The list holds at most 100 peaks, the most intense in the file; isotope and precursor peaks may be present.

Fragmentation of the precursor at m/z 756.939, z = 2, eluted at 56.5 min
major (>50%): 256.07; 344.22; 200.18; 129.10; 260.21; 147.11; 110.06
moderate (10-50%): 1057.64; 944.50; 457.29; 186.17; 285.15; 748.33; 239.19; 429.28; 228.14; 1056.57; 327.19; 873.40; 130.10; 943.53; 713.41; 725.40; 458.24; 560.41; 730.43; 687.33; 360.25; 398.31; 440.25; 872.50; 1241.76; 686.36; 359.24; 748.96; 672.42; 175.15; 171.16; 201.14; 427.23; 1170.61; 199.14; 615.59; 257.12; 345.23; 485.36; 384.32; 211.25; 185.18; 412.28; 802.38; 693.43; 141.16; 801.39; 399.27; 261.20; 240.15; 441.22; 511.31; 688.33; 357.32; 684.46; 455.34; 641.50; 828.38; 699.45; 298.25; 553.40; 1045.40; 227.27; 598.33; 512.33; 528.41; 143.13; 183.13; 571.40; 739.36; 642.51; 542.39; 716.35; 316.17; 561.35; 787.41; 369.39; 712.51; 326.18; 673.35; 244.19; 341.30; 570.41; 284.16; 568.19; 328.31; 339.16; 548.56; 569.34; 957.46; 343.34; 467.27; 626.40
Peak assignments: y1 147.11, y3 360.25, y5 560.41, y6 673.35, y7 730.43, y8 801.39, y9 872.50, y10 943.53, y11 1056.57, b3 344.22, b4 457.29, b5 570.41, b6 641.50, b7 712.51, y1-H2O 129.10, y2-H2O 228.14, b2-NH3 256.07, b3-H2O 326.18, b3-NH3 327.19, b4-NH3 440.25, b5-NH3 553.40, a3 316.17, a4 429.28, a5 542.39, y14++ or y7-NH3 713.41, precursor-H2O++ 748.33
Proposed peptide: SK[+57.0215]AILAAAGIAENVK
Estimated probability: 0.75
Also possible: [+57.0215]-SKAILAAAGIAENVK (prob. 0.15)
The site of the modification is ambiguous.
Observed mass: 1511.863 Da

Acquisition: Sample conditions: organism: Salmonella enterica serovar Typhimurium; material: cells; medium: M9CA medium with glucose. Protease: trypsin. The experiment used Orbitrap Fusion Lumos as its mass spectrometer. Expect fragment mass errors of up to 0.5 m/z.